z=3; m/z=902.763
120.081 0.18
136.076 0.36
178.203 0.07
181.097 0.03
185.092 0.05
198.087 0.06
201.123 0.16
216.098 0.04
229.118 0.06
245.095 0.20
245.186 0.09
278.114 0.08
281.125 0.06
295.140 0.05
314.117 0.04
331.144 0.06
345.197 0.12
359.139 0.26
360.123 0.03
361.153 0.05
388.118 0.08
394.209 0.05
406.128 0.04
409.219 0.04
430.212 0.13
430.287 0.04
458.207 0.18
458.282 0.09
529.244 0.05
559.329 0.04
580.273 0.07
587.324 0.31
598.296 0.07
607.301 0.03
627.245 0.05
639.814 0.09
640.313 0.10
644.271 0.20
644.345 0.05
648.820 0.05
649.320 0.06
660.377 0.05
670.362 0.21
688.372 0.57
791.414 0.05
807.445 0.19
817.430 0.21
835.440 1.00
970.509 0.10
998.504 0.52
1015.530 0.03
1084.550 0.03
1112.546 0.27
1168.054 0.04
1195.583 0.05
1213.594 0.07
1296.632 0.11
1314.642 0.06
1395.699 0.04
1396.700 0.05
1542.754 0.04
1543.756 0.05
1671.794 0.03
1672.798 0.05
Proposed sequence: (tmt)-DIETFYNTTVEEM(ox)PM(ox)NVADLI
Probability correct: 99%
Mods: a TMT 6/10/11-plex tag on the N-terminus, oxidation on M13 and oxidation on M15
Chemical formula: C115[13C]4H185N24[15N]O42S2
Theoretical neutral mass: 2705.2655 Da
Matched intensity: 83%
Bond coverage: 12 of 20
From protein: Eukaryotic initiation factor 4A-II (Eif4a2, P10630)
Location: 387-407
Observed mass: 2705.267 Da
Fragment annotation: 835.440 [b5], 688.372 [b4], 998.504 [b6], 136.076 [immonium Y], 587.324 [b3], 1112.546 [b7], 359.139 [int. PM(ox)N], 817.430 [b5-H2O], 670.362 [b4-H2O], 245.095 [int. M(ox)P], 644.271 [int. PM(ox)NVAD], 807.445 [a5], 458.207 [int. PM(ox)NV], 120.081 [immonium F], 201.123 [int. TV], 345.197 [b1], 1296.632 [b9-H2O], 970.509 [a6], 245.186 [y2], 458.282 [b2], 278.114 [int. YN], 388.118 [int. EEM(ox)-H2O], 1213.594 [b8], 229.118 [int. VE], 198.087 [int. NT-H2O], 1314.642 [b9], 361.153 [int. M(ox)NV], 1543.756 [b11 13C], 529.244 [int. PM(ox)NVA], 1195.583 [b8-H2O], 1672.798 [b12 13C], 1396.700 [b10-H2O 13C], 660.377 [a4], 1395.699 [b10-H2O], 406.128 [int. EEM(ox)], 430.287 [a2], 1542.754 [b11], 216.098 [int. NT], 559.329 [a3], 1671.794 [b12], 1084.550 [a7]

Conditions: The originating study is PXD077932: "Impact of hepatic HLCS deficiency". Derived from Mus musculus. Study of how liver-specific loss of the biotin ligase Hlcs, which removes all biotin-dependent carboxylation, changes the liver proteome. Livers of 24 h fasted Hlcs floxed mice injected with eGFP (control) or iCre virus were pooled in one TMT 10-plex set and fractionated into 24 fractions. Cleaved with trypsin. The instrument was Orbitrap Fusion Lumos, and the fragmentation method was HCD.